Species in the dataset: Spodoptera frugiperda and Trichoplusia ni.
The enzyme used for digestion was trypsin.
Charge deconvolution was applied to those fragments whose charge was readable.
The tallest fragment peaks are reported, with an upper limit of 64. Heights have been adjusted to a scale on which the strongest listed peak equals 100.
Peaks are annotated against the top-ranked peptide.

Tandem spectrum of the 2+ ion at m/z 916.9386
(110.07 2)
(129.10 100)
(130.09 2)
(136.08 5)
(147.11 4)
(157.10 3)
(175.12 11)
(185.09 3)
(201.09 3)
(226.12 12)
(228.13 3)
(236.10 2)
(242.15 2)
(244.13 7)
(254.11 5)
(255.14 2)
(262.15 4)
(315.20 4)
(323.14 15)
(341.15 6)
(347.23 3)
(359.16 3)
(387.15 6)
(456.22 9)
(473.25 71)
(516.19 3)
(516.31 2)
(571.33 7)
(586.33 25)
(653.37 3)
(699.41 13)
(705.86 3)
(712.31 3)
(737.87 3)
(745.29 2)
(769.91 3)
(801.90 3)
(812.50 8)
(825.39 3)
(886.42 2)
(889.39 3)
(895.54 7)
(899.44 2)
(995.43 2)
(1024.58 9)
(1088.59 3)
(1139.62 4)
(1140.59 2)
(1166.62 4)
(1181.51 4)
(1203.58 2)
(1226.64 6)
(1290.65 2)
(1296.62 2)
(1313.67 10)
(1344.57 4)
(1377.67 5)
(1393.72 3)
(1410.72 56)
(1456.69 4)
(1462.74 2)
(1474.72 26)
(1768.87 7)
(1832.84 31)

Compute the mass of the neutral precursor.
1831.863 Da, obtained as 2 × (m/z − 1.00728).

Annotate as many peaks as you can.
y1 +R 175.12 | y2 +S 262.15 | y4 +PN 473.25 | y5 +L 586.33 | y6 +L 699.41 | y7 +L 812.50 | y9 +EM[+15.9949] 1088.59 | y11 +SD 1290.65 | y12 +S 1377.67 | y13 +P 1474.72 | y13 2+ 737.87 | y14 2+ +K 801.90 | b3 +DDK 359.16 | b7 745.29 | y4-NH3 456.22 | y8-CH4SO 895.54 | y9-CH4SO 1024.58 | y11-CH4SO 1226.64 | y12-CH4SO 1313.67 | y13-CH4SO 1410.72 | y13-H2O 1456.69 | y13-CH4SO 2+ 705.86 | y14-CH4SO 2+ 769.91 | b3-H2O 341.15 | PSSD internal 387.15 | PSSDE internal 516.19

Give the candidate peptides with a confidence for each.
DDKPSSDEM[+15.9949]LLLPNSR
How sure: 99%

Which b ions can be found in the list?
b3 and b7.

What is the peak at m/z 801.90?
The ion y14 2+ accounts for m/z 801.90: the last 14 residues (KPSSDEMLLLPNSR), charge 2+.

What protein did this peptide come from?
Cytokine receptor (LOC118281769, A0A9R0ETD7, Spodoptera frugiperda), residues 943 to 958 (not unique: other genes encoding it, 3).

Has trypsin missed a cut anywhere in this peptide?
The peptide contains none.